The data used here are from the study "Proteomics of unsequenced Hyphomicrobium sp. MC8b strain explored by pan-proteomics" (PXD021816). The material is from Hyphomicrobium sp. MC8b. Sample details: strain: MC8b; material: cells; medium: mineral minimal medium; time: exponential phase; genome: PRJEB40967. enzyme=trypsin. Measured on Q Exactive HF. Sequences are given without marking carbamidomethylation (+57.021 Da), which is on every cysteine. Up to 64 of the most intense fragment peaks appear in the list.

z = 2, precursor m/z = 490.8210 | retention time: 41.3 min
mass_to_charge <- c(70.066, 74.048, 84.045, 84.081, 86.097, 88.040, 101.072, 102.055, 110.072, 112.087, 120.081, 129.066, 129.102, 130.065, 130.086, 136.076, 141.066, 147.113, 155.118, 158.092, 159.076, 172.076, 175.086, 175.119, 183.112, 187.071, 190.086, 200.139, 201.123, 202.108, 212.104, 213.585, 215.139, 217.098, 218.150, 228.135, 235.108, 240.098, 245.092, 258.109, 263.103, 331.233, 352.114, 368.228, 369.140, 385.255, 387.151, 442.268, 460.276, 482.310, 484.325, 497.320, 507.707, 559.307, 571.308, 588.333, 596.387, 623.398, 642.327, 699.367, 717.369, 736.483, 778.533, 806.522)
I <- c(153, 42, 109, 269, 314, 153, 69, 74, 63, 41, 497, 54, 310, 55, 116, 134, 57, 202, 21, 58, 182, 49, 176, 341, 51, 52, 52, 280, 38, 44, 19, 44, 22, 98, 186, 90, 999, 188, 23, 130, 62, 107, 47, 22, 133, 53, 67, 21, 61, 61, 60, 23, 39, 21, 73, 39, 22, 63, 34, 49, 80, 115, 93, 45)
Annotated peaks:
* 175.119 = y1
* 86.097 = Imm-L/I
* 200.139 = a2
* 70.066 = Imm-P
* 736.483 = y6-NH3
* 778.533 = a7
* 228.135 = b2
* 623.398 = y5-NH3
* 482.310 = prec-NH3^2
* 484.325 = y4
* 158.092 = y1-NH3
* 385.255 = y3
* 806.522 = b7
* 112.087 = Imm-R-NH3
* 497.320 = b4
* 368.228 = y3-NH3
* 596.387 = b5
Assignment: NLLRVPLR (prob. 0.95)
Modified residues: none
Chemical formula: C44H81N15O10
Monoisotopic mass: 979.6291 Da
Mass error: -1.7 ppm
Bonds covered: 4 of 7
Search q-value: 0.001